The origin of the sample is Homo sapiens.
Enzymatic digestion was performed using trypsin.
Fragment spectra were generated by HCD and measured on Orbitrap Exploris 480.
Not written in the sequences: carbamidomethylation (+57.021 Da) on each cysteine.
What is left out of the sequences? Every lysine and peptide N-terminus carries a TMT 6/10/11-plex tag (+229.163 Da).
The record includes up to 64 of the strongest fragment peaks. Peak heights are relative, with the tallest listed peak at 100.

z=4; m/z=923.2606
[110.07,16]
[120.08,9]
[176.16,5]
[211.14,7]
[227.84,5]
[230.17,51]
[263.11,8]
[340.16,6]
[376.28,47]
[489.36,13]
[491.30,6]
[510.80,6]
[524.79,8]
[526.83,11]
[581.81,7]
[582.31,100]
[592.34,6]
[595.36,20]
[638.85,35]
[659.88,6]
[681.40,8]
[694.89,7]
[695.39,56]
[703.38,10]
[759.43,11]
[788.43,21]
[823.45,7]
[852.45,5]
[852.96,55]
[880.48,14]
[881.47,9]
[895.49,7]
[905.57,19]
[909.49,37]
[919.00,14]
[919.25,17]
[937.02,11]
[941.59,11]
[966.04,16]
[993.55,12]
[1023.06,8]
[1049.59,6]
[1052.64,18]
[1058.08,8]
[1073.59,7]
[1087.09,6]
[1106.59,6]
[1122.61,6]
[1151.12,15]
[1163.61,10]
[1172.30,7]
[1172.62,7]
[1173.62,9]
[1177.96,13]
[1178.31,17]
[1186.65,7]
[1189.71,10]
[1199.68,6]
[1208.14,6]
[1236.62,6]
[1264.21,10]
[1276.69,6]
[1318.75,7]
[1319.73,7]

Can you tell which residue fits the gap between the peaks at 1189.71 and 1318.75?
Peak-to-peak difference 129.04; matches glutamate (E), residue mass 129.04.

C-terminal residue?
K = lysine.

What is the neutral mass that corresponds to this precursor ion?
Take the m/z, subtract 1.00728, multiply what remains by 4, and you get 3689.013 Da.

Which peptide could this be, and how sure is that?
#1 SMGGKEDLIWELLNQAQEHFGKDK - very strong

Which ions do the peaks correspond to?
  110.07 imm. H
  120.08 imm. F
  230.17 whole tag
  376.28 y(1)
  491.30 y(2)
  524.79 b(6)(2+)
  526.83 y(5)(2+)
  582.31 b(7)(2+)
  595.36 y(6)(2+)
  638.85 b(8)(2+)
  659.88 y(7)(2+)
  695.39 b(9)(2+)
  759.43 y(9)(2+)
  788.43 b(10)(2+)
  823.45 y(10)(2+)
  852.96 b(11)(2+)
  880.48 y(11)(2+)
  881.47 y(18)(3+)
  905.57 y(4)
  909.49 b(12)(2+)
  919.00 parent-NH3(4+)
  919.25 parent-NH3(4+) isotope
  937.02 y(12)(2+)
  966.04 b(13)(2+)
  993.55 y(13)(2+)
  1023.06 b(14)(2+)
  1052.64 y(5)
  1058.08 y(14)(2+)
  1087.09 b(15)(2+)
  1122.61 b(16)(2+)
  1151.12 y(15)(2+)
  1163.61 b(7)
  1186.65 b(17)(2+)
  1189.71 y(6)
  1264.21 y(17)(2+)
  1276.69 b(8)
  1318.75 y(7)

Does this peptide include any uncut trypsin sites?
2 (after K5 and K22).

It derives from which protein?
Serotransferrin (TF, P02787), residues 274 to 297.